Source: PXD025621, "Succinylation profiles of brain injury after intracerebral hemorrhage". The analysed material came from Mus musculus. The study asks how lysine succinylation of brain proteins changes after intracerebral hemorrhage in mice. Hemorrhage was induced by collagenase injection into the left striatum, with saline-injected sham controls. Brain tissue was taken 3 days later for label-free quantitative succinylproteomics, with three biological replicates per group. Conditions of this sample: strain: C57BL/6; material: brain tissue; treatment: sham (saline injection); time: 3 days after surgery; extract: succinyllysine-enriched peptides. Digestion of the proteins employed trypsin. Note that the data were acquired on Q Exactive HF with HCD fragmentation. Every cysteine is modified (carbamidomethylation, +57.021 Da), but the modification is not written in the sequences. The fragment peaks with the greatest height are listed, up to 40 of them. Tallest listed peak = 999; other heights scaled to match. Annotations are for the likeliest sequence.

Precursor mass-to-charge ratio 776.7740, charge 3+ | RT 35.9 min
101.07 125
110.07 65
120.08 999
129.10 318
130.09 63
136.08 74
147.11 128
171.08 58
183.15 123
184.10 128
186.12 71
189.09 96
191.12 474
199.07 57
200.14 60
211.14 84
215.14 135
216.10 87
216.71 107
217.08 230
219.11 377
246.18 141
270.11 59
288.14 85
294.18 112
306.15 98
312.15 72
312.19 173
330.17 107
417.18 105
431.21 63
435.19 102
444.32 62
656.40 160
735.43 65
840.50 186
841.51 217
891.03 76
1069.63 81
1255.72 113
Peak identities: 147.11 y1, 246.18 y2, 444.32 y4, 656.40 y6, 841.51 y8, 1069.63 y9, 1255.72 y11, 735.43 y13(2+), 840.50 y15(2+), 891.03 y16(2+), 219.11 b2, 306.15 b3, 435.19 b4, 129.10 y1-18, 130.09 y1-17, 288.14 b3-18, 417.18 b4-18, 191.12 a2, 183.15 int(PI-28), 186.12 int(GK), 189.09 int(SE-28), 199.07 int(SE-18), 211.14 int(PI), 215.14 int(IT), 217.08 int(SE), 294.18 int(ITP-18), 312.15 int(PDV), 312.19 int(ITP), 330.17 int(SEI), 431.21 int(SEIT), 120.08 immonium F
Hits: {"FASEITPITISVK[Succinyl]GKPDVVVK": "95%"}
Chemical formula: C107H178N24O33; Error: +0.6 ppm; Bonds covered: 13 of 20; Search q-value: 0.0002; Neutral mass: 2327.300 Da; Residues the ladder does not order: F1-A2, P7-I8, T9-I10, S11-V12, G14-K15, P16-D17